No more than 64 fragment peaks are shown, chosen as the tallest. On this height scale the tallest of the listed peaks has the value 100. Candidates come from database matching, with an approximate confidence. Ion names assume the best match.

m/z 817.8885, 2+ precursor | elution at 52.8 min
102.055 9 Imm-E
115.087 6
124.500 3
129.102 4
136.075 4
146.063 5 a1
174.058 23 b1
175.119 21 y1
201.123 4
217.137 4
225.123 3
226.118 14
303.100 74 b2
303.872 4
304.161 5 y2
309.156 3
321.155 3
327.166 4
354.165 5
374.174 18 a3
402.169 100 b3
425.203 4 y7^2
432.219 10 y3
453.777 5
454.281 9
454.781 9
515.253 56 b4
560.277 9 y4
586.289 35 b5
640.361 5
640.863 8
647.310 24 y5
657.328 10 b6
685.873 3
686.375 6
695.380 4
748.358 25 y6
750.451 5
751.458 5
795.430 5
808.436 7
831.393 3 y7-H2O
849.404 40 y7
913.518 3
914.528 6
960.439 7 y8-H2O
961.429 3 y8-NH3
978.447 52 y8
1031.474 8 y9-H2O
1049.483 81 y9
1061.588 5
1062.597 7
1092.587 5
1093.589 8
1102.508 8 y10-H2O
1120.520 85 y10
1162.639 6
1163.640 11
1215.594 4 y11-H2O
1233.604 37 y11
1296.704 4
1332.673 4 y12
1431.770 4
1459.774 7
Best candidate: [Acetyl]-MEVLAAETTSQQER
Confidence in the match: high
Mods: acetylation on the N-terminus
Elemental formula: C66H111N19O27S
Explained intensity: 79%
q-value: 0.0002
Protein match: Paralemmin-1 (PALM, O75781)
Residues: 1-14
Species: Homo sapiens
Observed mass: 1633.762 Da
Residues whose order the peaks leave open: none

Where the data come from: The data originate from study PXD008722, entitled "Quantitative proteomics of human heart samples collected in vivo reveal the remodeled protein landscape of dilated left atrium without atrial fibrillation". Organism(s): Homo sapiens. Sample details: material: right atrium biopsy; clinical group: mitral valve regurgitation; fraction: 9. The proteins had been digested by trypsin. Fragmentation was carried out by HCD, with Q Exactive as the instrument.